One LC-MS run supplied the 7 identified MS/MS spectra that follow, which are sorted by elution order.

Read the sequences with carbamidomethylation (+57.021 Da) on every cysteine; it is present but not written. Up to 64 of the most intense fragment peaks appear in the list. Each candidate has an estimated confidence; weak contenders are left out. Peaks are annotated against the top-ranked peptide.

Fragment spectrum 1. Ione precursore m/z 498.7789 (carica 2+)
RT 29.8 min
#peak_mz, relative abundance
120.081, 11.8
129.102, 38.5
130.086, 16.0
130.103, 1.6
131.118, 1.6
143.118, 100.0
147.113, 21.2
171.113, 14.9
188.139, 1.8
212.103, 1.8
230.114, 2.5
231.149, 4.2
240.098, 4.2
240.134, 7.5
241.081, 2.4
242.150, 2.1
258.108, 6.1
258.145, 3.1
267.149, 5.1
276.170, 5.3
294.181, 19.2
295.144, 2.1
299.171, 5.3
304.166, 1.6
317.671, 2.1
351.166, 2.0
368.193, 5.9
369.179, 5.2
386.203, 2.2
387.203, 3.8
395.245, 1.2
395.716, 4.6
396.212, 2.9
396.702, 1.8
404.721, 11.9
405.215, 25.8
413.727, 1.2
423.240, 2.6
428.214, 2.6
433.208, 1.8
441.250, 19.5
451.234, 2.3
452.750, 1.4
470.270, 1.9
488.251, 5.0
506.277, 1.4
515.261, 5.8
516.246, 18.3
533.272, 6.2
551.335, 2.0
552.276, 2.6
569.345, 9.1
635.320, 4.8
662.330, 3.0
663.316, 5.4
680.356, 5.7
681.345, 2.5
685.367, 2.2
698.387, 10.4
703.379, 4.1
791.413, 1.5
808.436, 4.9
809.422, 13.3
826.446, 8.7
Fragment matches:
| m/z | ion |
|---|---|
| 147.113 | y1 +K |
| 294.181 | y2 +F |
| 441.250 | y3 +F |
| 569.345 | y4 +K |
| 698.387 | y5 +E |
| 826.446 | y6 +Q |
| 413.727 | y6++ |
| 470.270 | y7++ +L |
| 171.113 | b2 +GL |
| 299.171 | b3 +Q |
| 428.214 | b4 +E |
| 703.379 | b6 +KF |
| 129.102 | y1-H2O |
| 130.086 | y1-NH3 |
| 276.170 | y2-H2O |
| 423.240 | y3-H2O |
| 551.335 | y4-H2O |
| 808.436 | y6-H2O |
| 809.422 | y6-NH3 |
| 404.721 | y6-H2O++ |
| 405.215 | y6-NH3++ |
| 685.367 | b6-H2O |
| 143.118 | a2 |
| 230.114 | int(QE-CO) |
| 240.098 | int(QE-H2O) |
| 240.134 | int(EK-H2O) |
| 242.150 | int(LQ) |
| 258.108 | int(QE) |
| 258.145 | int(EK) |
| 267.149 | int(FF-CO) |
| 295.144 | int(FF) |
| 368.193 | int(QEK-H2O) |
| 386.203 | int(QEK) |
| 533.272 | int(QEKF) |
| 120.081 | imm(F) |
Top hit: GLQEKFFK
ID confidence: very high
Not ruled out: none
Matched intensity: 80%

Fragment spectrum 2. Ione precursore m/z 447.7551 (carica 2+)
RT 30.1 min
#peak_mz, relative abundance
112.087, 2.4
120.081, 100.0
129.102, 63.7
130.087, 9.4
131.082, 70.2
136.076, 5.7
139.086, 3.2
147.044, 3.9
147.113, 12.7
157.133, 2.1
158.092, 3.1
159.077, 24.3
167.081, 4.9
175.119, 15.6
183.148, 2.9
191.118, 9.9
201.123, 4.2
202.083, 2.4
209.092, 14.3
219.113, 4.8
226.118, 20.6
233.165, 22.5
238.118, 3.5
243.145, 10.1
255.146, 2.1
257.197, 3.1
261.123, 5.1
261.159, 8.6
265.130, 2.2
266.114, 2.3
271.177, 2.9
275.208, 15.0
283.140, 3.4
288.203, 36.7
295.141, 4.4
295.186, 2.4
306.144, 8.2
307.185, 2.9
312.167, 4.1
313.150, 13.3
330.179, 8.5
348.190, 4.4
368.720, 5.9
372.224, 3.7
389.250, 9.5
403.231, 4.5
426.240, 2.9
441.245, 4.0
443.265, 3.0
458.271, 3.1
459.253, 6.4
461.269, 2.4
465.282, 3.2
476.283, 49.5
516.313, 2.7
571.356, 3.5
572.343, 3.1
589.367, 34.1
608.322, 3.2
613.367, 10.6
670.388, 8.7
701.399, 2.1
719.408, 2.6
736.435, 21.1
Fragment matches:
| m/z | ion |
|---|---|
| 147.113 | y1 +K |
| 275.208 | y2 +K |
| 389.250 | y3 +N |
| 476.283 | y4 +S |
| 589.367 | y5 +L |
| 295.186 | y5++ |
| 736.435 | y6 +F |
| 368.720 | y6++ |
| 159.077 | b2 +SA |
| 306.144 | b3 +F |
| 129.102 | y1-H2O |
| 130.087 | y1-NH3 |
| 257.197 | y2-H2O |
| 372.224 | y3-NH3 |
| 458.271 | y4-H2O |
| 459.253 | y4-NH3 |
| 571.356 | y5-H2O |
| 572.343 | y5-NH3 |
| 719.408 | y6-NH3 |
| 131.082 | a2 |
| 191.118 | int(AF-CO) |
| 201.123 | int(LS) |
| 202.083 | int(SN) |
| 219.113 | int(AF) |
| 233.165 | int(FL-CO) |
| 243.145 | int(NK) |
| 261.159 | int(FL) |
| 312.167 | int(SNK-H2O) |
| 330.179 | int(SNK) |
| 348.190 | int(FLS) |
| 120.081 | imm(F) |
Top hit: SAFLSNKK
ID confidence: very high
Not ruled out: none
Matched intensity: 72%

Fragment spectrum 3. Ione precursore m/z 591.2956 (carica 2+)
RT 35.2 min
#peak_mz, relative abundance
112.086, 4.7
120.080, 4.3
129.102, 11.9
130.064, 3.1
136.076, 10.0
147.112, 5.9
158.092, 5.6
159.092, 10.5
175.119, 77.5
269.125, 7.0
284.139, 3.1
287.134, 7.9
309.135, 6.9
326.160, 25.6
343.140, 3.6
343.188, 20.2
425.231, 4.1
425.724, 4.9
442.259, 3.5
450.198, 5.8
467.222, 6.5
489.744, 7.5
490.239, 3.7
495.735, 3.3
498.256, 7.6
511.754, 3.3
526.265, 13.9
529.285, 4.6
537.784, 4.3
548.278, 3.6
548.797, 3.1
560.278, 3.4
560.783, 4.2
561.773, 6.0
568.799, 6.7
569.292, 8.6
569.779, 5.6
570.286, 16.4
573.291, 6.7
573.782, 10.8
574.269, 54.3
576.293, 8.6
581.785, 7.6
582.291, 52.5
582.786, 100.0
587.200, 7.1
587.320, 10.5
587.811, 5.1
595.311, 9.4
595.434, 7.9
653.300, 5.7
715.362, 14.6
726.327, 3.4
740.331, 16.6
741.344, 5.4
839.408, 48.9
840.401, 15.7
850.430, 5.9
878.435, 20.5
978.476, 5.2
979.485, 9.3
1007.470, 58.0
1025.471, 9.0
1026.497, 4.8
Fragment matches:
| m/z | ion |
|---|---|
| 175.119 | y1 +R |
| 467.222 | y3 +YE |
| 653.300 | y4 +W |
| 740.331 | y5 +S |
| 839.408 | y6 +V |
| 498.256 | y7++ +R |
| 343.188 | b2 +WR |
| 442.259 | b3 +V |
| 529.285 | b4 +S |
| 715.362 | b5 +W |
| 878.435 | b6 +Y |
| 1007.470 | b7 +E |
| 158.092 | y1-NH3 |
| 287.134 | y2-NH3 |
| 450.198 | y3-NH3 |
| 978.476 | y7-NH3 |
| 489.744 | y7-NH3++ |
| 326.160 | b2-NH3 |
| 425.231 | b3-NH3 |
| 495.735 | b7-NH3++ |
| 850.430 | a6 |
| 582.291 | p-H2O++ |
| 582.786 | p-NH3++ |
| 112.086 | imm(R-NH3) |
| 136.076 | imm(Y) |
| 159.092 | imm(W) |
Top hit: WRVSWYER
ID confidence: very high
Not ruled out: none
Matched intensity: 63%

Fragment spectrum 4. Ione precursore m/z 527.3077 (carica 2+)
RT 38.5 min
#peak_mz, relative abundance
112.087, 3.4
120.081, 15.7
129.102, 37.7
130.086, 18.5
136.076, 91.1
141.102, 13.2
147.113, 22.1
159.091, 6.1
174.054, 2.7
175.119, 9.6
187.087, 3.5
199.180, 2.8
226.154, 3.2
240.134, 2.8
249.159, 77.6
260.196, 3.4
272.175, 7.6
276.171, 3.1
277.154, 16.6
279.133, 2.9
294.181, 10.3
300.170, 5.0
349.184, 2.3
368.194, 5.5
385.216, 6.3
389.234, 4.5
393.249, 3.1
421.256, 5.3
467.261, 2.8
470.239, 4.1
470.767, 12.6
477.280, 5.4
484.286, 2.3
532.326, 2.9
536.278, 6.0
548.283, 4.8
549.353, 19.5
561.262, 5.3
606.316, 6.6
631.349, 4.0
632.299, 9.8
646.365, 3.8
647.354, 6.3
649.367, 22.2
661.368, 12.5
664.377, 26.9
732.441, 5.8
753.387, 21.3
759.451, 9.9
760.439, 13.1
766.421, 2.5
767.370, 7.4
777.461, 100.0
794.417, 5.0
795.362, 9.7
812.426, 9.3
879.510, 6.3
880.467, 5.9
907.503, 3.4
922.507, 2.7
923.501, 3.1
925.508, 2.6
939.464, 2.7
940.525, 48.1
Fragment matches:
| m/z | ion |
|---|---|
| 147.113 | y1 +K |
| 294.181 | y2 +F |
| 393.249 | y3 +V |
| 549.353 | y4 +R |
| 664.377 | y5 +D |
| 777.461 | y6 +L |
| 389.234 | y6++ |
| 940.525 | y7 +Y |
| 470.767 | y7++ |
| 277.154 | b2 +LY |
| 661.368 | b5 +LDR |
| 760.439 | b6 +V |
| 907.503 | b7 +F |
| 129.102 | y1-H2O |
| 130.086 | y1-NH3 |
| 276.171 | y2-H2O |
| 532.326 | y4-NH3 |
| 646.365 | y5-H2O |
| 647.354 | y5-NH3 |
| 759.451 | y6-H2O |
| 922.507 | y7-H2O |
| 923.501 | y7-NH3 |
| 249.159 | a2 |
| 732.441 | a6 |
| 879.510 | a7 |
| 385.216 | int(LDR) |
| 484.286 | int(LDRV) |
| 548.283 | int(YLDR) |
| 112.087 | imm(R-NH3) |
| 120.081 | imm(F) |
| 136.076 | imm(Y) |
Top hit: LYLDRVFK
ID confidence: very high
Not ruled out: none
Matched intensity: 74%

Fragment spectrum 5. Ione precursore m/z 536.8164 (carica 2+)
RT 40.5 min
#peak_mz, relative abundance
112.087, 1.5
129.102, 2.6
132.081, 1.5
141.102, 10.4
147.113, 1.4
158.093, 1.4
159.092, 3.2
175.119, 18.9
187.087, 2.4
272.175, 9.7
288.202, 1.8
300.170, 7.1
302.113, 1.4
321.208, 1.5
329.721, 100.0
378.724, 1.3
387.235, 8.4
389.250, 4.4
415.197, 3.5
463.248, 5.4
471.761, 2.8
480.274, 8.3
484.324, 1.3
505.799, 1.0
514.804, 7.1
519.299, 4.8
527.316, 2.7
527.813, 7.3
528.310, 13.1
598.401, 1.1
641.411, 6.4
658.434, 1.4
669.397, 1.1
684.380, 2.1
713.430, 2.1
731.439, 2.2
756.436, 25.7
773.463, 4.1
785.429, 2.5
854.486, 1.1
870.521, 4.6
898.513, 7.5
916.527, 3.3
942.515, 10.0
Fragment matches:
| m/z | ion |
|---|---|
| 175.119 | y1 +R |
| 288.202 | y2 +L |
| 389.250 | y3 +T |
| 658.434 | y5 +LR |
| 329.721 | y5++ |
| 773.463 | y6 +D |
| 387.235 | y6++ |
| 480.274 | y7++ +W |
| 300.170 | b2 +LW |
| 415.197 | b3 +D |
| 684.380 | b5 +LR |
| 785.429 | b6 +T |
| 898.513 | b7 +L |
| 158.093 | y1-NH3 |
| 641.411 | y5-NH3 |
| 321.208 | y5-NH3++ |
| 756.436 | y6-NH3 |
| 378.724 | y6-NH3++ |
| 942.515 | y7-NH3 |
| 471.761 | y7-NH3++ |
| 272.175 | a2 |
| 870.521 | a7 |
| 527.813 | p-H2O++ |
| 302.113 | int(WD) |
| 484.324 | int(LRTL) |
| 112.087 | imm(R-NH3) |
| 159.092 | imm(W) |
Top hit: LWDLRTLR
ID confidence: very high
Not ruled out: none
Matched intensity: 80%

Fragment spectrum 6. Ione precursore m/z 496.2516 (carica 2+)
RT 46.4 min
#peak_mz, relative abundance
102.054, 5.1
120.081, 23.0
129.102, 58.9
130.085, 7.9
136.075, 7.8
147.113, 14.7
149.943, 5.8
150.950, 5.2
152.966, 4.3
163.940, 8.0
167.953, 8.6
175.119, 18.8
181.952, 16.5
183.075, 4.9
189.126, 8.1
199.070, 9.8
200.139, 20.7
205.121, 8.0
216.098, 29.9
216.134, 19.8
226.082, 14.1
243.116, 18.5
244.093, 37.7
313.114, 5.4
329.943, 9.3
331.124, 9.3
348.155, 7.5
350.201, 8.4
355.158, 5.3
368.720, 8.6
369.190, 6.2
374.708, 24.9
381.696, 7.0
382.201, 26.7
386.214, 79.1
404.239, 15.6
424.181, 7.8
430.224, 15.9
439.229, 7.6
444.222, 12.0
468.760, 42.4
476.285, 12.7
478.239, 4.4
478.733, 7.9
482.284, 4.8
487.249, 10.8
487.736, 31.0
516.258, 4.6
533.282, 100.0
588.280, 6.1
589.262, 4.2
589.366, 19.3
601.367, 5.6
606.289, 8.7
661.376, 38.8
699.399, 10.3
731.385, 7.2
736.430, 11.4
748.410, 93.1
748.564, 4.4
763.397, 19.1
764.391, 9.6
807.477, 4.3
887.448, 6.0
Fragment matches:
| m/z | ion |
|---|---|
| 175.119 | y1 +R |
| 386.214 | y3 +PN |
| 533.282 | y4 +F |
| 661.376 | y5 +K |
| 748.410 | y6 +S |
| 374.708 | y6++ |
| 439.229 | y7++ +E |
| 244.093 | b2 +NE |
| 331.124 | b3 +S |
| 606.289 | b5 +KF |
| 369.190 | y3-NH3 |
| 516.258 | y4-NH3 |
| 731.385 | y6-NH3 |
| 430.224 | y7-H2O++ |
| 226.082 | b2-H2O |
| 313.114 | b3-H2O |
| 588.280 | b5-H2O |
| 589.262 | b5-NH3 |
| 216.098 | a2 |
| 487.249 | p-H2O++ |
| 487.736 | p-NH3++ |
| 216.134 | int(SK) |
| 102.054 | imm(E) |
| 120.081 | imm(F) |
Top hit: NESKFPNR
ID confidence: very high
Not ruled out: none
Matched intensity: 56%

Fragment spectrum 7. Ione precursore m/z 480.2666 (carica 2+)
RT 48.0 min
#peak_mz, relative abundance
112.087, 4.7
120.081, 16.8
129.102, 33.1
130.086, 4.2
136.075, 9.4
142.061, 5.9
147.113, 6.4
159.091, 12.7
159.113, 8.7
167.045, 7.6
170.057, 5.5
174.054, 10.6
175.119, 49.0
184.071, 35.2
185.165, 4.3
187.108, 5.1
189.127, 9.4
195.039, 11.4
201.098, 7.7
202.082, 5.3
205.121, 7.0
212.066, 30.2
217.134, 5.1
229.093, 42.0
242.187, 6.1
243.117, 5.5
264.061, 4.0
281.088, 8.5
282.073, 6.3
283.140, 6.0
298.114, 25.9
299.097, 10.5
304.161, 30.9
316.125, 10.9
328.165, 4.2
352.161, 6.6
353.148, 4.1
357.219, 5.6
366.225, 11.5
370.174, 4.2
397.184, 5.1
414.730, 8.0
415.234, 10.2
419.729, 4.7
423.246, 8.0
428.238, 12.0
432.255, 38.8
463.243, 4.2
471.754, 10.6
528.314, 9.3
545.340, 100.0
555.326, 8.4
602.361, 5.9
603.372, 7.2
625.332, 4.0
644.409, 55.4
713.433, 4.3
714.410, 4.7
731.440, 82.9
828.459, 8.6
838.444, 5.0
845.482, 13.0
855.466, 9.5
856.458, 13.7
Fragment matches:
| m/z | ion |
|---|---|
| 175.119 | y1 +R |
| 304.161 | y2 +E |
| 432.255 | y3 +K |
| 545.340 | y4 +L |
| 644.409 | y5 +V |
| 731.440 | y6 +S |
| 366.225 | y6++ |
| 845.482 | y7 +N |
| 423.246 | y7++ |
| 229.093 | b2 +NN |
| 316.125 | b3 +S |
| 415.234 | y3-NH3 |
| 528.314 | y4-NH3 |
| 713.433 | y6-H2O |
| 714.410 | y6-NH3 |
| 357.219 | y6-H2O++ |
| 828.459 | y7-NH3 |
| 414.730 | y7-NH3++ |
| 212.066 | b2-NH3 |
| 298.114 | b3-H2O |
| 299.097 | b3-NH3 |
| 397.184 | b4-H2O |
| 201.098 | a2 |
| 471.754 | p-NH3++ |
| 159.113 | int(SV-CO) |
| 184.071 | int(NS-H2O) |
| 187.108 | int(SV) |
| 202.082 | int(NS) |
| 242.187 | int(LK) |
| 112.087 | imm(R-NH3) |
Top hit: NNSVLKER
ID confidence: very high
Not ruled out: none
Matched intensity: 70%

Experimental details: Experimental condition: run type: standard. The technique used to fragment the peptides was HCD. These are synthetic peptides, not a digest.